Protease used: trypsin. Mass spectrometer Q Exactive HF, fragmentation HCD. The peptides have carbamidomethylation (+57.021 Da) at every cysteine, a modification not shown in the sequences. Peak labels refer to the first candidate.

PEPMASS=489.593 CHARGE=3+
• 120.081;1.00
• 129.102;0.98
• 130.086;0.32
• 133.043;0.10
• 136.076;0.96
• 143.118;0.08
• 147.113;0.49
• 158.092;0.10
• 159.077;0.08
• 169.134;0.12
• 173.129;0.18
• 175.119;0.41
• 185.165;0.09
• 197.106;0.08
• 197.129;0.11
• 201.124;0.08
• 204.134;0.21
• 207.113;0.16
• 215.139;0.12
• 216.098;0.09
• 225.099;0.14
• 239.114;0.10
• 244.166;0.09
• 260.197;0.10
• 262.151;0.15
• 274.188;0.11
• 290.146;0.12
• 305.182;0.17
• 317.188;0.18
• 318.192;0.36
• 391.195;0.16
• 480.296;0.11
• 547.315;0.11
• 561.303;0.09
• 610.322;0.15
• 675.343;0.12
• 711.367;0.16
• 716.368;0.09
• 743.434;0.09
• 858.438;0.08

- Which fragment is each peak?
  120.081 imm(F), 129.102 y1-H2O, 130.086 y1-NH3, 147.113 y1, 204.134 y2, 305.182 y3, 480.296 b4, 610.322 y6, 711.367 y7, 858.438 y8

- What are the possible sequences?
  KLTHEFTGTFTGK (0.99)

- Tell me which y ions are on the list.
  y1, y2, y3, y6, y7 and y8.

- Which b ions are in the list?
  b4.